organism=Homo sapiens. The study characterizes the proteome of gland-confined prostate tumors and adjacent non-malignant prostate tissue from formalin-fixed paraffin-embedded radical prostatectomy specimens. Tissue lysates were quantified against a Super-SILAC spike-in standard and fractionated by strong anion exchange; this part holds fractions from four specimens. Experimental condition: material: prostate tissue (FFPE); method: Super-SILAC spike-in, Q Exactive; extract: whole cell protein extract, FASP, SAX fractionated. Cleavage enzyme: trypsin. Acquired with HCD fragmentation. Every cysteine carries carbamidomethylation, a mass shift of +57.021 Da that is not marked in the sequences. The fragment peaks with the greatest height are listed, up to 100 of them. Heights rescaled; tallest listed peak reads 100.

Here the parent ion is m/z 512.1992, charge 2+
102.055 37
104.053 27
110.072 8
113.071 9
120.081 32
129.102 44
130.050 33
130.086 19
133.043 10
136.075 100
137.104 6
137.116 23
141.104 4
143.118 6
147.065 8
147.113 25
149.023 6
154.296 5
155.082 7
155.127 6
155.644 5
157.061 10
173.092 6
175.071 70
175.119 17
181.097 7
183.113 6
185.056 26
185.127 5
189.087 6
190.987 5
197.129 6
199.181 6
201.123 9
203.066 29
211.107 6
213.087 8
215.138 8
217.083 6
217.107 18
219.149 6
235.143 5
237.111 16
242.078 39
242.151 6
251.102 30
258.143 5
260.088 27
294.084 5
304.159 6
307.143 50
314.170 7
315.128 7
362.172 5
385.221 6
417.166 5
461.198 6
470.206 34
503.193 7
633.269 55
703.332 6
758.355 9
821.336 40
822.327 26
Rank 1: DSGMYYCK - 0.99
Modifications: only the fixed ones
Chemical formula: C43H62N10O15S2
Precursor mass error: +0.1 ppm
Cleavages seen: 6 of 7
Protein match: Semaphorin-3D (SEMA3D, O95025)
Protein positions: 659-666
Order not fixed by the main ion series: D1-S2
What each peak is:
104.053,Imm-M
129.102,y_1-H2O
130.086,y_1-NH3
133.043,Imm-C(cam)
136.075,Imm-Y
147.113,y_1
175.071,a_2
185.056,b_2-H2O
203.066,b_2
242.078,b_3-H2O
260.088,b_3
307.143,y_2
470.206,y_3
503.193,p-H2O++
633.269,y_4
821.336,y_6